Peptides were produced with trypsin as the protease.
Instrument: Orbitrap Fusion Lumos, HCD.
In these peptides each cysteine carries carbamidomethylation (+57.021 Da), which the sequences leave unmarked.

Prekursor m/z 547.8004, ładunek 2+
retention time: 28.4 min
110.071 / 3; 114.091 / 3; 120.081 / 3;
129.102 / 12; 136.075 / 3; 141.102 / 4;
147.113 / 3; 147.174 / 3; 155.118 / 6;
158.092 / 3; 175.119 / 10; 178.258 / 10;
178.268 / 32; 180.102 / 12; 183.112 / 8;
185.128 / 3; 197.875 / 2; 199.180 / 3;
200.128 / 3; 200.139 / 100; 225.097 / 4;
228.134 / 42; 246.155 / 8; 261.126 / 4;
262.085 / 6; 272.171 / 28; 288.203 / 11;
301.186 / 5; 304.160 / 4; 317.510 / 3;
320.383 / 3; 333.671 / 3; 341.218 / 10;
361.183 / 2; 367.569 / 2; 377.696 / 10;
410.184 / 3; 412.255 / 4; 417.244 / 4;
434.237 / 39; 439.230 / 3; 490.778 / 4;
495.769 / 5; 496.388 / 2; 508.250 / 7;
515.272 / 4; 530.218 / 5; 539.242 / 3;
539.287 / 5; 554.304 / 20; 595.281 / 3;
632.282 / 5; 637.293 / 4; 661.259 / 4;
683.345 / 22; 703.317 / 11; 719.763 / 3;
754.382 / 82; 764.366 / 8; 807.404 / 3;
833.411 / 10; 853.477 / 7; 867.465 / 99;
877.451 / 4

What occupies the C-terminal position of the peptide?
Arginine (R).

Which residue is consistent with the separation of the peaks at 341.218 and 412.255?
It works out to 71.037, which fits alanine (A) (residue mass 71.037).

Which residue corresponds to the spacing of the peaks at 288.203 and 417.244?
Taking the difference yields 129.041, in agreement with glutamate (E), residue mass 129.043.

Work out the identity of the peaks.
110.071 immonium H, 158.092 y1-NH3, 175.119 y1, 185.128 internal IA, 200.139 a2, 228.134 b2, 288.203 y2, 341.218 b3, 377.696 y6^2+, 412.255 b4, 417.244 y3, 434.237 y7^2+, 490.778 y8^2+, 539.287 prec-NH3^2+, 554.304 y4, 683.345 y5, 754.382 y6, 807.404 b7, 867.465 y7

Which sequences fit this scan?
NIIAEHEIR (99%)

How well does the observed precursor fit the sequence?
Referenced to the computed m/z of 547.8013, the error is -1.6 ppm.

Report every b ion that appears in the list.
b2, b3, b4 and b7.

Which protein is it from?
Ankyrin repeat and sterile alpha motif domain-containing protein 1B (ANKS1B, A0A2I3NB89, Papio anubis), residues 1067 to 1075.